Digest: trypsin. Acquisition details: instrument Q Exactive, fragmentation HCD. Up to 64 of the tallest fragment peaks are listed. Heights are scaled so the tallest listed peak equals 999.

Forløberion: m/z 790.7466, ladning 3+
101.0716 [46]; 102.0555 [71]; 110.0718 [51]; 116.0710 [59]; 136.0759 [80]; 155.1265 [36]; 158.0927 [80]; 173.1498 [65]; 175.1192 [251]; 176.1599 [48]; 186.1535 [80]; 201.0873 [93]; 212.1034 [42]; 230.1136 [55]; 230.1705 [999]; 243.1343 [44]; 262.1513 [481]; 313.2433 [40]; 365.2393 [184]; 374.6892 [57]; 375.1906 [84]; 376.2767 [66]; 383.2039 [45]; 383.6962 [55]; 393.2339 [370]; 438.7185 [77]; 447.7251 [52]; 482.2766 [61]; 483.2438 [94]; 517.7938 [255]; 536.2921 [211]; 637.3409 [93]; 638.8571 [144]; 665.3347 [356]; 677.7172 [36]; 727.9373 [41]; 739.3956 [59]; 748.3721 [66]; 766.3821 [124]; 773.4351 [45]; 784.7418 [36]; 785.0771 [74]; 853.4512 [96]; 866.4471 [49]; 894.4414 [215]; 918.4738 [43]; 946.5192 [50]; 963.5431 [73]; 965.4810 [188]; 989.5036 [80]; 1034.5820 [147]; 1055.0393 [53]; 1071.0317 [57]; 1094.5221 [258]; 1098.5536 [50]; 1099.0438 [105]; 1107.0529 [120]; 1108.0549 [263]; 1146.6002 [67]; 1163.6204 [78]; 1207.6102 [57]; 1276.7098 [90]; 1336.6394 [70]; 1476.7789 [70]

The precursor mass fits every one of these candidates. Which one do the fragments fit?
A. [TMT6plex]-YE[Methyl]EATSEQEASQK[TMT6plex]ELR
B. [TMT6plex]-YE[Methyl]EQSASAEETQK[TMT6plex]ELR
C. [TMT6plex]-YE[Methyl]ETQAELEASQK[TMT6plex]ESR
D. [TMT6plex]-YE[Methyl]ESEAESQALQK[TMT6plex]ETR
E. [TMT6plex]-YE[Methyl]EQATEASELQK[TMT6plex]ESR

Option C.

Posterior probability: 90%
Peaks accounted for: 101.0716 (Q immonium) | 102.0555 (E immonium) | 136.0759 (Y immonium) | 158.0927 (y1-NH3) | 175.1192 (y1) | 201.0873 (internal AE) | 212.1034 (internal TQ-H2O) | 230.1136 (internal TQ) | 230.1705 (whole tag) | 243.1343 (internal EL) | 262.1513 (y2) | 365.2393 (a1) | 393.2339 (b1) | 482.2766 (y6++) | 517.7938 (y7++) | 536.2921 (b2) | 637.3409 (a3) | 638.8571 (y9++) | 665.3347 (b3) | 748.3721 (b4-H2O) | 766.3821 (b4) | 784.7418 (parent-H2O+++) | 785.0771 (parent-NH3+++) | 853.4512 (y13++) | 866.4471 (a5) | 894.4414 (b5) | 946.5192 (y6-NH3) | 963.5431 (y6) | 965.4810 (b6) | 989.5036 (y15++) | 1034.5820 (y7) | 1055.0393 (b14++) | 1094.5221 (b7) | 1098.5536 (b15++) | 1146.6002 (y8-NH3) | 1163.6204 (y8) | 1207.6102 (b8) | 1276.7098 (y9) | 1336.6394 (b9) | 1476.7789 (y11)